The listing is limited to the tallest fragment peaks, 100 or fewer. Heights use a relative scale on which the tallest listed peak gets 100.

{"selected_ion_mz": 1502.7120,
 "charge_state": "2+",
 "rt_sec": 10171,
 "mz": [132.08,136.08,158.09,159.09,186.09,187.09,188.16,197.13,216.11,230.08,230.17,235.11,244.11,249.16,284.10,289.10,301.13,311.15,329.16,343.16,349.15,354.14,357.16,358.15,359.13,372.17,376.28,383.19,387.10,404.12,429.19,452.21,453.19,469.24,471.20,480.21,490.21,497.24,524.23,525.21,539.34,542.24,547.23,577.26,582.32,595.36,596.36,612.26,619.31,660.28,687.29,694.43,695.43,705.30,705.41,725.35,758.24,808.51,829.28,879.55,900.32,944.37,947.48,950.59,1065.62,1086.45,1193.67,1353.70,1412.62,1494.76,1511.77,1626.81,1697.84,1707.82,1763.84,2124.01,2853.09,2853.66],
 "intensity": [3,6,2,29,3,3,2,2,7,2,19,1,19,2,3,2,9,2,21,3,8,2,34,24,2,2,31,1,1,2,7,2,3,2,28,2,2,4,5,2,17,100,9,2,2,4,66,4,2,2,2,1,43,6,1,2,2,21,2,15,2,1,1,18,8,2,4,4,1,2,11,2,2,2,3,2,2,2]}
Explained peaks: 376.28 y1 +K[TMT6plex], 539.34 y2 +Y, 596.36 y3 +G, 695.43 y4 +V, 808.51 y5 +I, 879.55 y6 +A, 950.59 y7 +A, 1065.62 y8 +D, 1193.67 y9 +Q, 1353.70 y10 +C[Carbamidomethyl], 1511.77 y12 +GT, 1626.81 y13 +D, 1697.84 y14 +A, 357.16 b3 +[Acetyl]-AGW, 471.20 b4 +N, 542.24 b5 +A, 705.30 b6 +Y, 453.19 b4-H2O, 524.23 b5-H2O, 525.21 b5-NH3, 687.29 b6-H2O, 329.16 a3, 158.09 int NA-CO, 186.09 int NA, 216.11 int GW-CO, 230.08 int DN, 235.11 int AY, 244.11 int GW, 289.10 int C[Carbamidomethyl]Q, 301.13 int WN, 343.16 int IDN, 349.15 int NAY, 358.15 int GWN, 372.17 int WNA, 404.12 int C[Carbamidomethyl]QD, 429.19 int GWNA, 136.08 Y immonium, 159.09 W immonium, 230.17 whole tag
Proposed peptides:
1) [Acetyl]-AGWNAYIDNLM[Oxidation]ADGTC[Carbamidomethyl]QDAAIVGYK[TMT6plex] [probable]
Cleavages seen: 17 of 24 | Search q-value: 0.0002 | Protein: Profilin-1 (PFN1, P07737) | Protein positions: 2-26 | Protein's organism: Homo sapiens | Neutral mass: 3003.409 Da

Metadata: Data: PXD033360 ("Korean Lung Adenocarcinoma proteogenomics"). Sample source (organism): Homo sapiens. Recorded for this sample: material: lung tissue; clinical group: never-smoker lung adenocarcinoma without EGFR or ALK alteration; extract: tryptic peptides, high-pH reversed-phase fraction, global proteome; fraction: 10. Cleavage enzyme: trypsin. Spectra from Q Exactive, fragmentation method HCD.